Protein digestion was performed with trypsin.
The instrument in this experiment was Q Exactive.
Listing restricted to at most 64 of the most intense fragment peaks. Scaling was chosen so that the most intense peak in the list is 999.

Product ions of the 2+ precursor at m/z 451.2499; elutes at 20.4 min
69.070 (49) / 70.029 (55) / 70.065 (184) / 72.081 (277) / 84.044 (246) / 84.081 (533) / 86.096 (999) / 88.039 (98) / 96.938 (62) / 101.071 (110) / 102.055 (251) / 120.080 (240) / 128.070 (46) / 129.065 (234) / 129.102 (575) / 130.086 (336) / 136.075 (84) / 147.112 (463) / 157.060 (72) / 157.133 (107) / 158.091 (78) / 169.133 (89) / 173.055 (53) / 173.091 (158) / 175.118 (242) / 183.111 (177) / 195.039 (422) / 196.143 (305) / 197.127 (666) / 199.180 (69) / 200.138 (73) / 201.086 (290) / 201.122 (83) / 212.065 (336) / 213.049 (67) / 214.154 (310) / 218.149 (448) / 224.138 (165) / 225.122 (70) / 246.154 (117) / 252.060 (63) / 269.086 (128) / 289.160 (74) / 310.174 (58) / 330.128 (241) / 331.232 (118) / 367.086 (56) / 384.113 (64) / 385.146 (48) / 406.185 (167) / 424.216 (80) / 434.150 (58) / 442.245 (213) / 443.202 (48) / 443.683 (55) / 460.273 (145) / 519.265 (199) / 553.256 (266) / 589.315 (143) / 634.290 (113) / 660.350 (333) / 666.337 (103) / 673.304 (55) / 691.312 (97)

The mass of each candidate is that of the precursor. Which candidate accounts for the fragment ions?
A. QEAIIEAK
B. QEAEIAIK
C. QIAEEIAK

(C)
Matched ions (b and y): 3 for A, 2 for B and 6 for C.

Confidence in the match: 99%
Explained peaks:
mz,ion
84.044,immonium E-H2O
84.081,immonium K-NH3
86.096,immonium L/I
101.071,a1
102.055,immonium E
129.102,y1-H2O
130.086,y1-NH3
147.112,y1
200.138,y2-H2O
201.122,y2-NH3
214.154,a2
218.149,y2
224.138,b2-H2O
225.122,b2-NH3
330.128,internal AEE
331.232,y3
424.216,b4-H2O
442.245,prec-H2O++
460.273,y4
553.256,b5-H2O
589.315,y5
660.350,y6
666.337,b6-H2O